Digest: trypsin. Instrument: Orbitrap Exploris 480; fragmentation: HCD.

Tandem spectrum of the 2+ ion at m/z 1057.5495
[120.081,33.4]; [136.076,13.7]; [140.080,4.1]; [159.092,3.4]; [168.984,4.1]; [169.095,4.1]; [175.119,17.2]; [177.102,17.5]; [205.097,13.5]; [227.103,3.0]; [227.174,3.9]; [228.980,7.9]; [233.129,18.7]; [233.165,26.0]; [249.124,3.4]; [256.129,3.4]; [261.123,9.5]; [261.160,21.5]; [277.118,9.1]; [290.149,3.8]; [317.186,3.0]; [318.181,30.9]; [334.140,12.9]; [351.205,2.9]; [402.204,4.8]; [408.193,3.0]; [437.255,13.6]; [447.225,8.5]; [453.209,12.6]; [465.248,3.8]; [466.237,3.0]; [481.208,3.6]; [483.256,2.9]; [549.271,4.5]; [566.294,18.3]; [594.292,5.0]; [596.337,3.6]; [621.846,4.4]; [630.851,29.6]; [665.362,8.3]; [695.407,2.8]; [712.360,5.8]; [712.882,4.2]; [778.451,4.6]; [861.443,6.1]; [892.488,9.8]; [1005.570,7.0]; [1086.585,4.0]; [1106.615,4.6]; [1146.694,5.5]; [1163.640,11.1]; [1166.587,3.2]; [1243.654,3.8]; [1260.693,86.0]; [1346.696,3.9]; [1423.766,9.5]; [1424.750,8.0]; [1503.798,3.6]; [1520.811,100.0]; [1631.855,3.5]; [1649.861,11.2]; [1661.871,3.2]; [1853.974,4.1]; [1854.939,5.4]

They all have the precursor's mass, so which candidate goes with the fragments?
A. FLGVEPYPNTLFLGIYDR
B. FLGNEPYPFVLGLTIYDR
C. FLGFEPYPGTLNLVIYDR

Result: C, FLGFEPYPGTLNLVIYDR. Count the b and y ions that match: 8 for A, 8 for B and 19 for C.

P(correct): 99%
Ion assignments:
  120.081 F immonium
  136.076 Y immonium
  175.119 y1
  177.102 int(GF-CO)
  205.097 int(GF)
  227.103 int(EP)
  233.129 int(PY-CO)
  233.165 a2
  249.124 int(FE-CO)
  256.129 int(PGT)
  261.123 int(PY)
  261.160 b2
  277.118 int(FE)
  290.149 y2
  318.181 b3
  334.140 int(GFE)
  437.255 a4
  447.225 int(LGFE)
  453.209 y3
  465.248 b4
  483.256 int(PGTLN)
  549.271 y4-NH3
  566.294 y4
  594.292 b5
  596.337 int(PGTLNL)
  621.846 y11-H2O++
  630.851 y11++
  665.362 y5
  778.451 y6
  892.488 y7
  1005.570 y8
  1106.615 y9
  1163.640 y10
  1260.693 y11
  1423.766 y12
  1503.798 y13-NH3
  1520.811 y13
  1631.855 y14-H2O
  1649.861 y14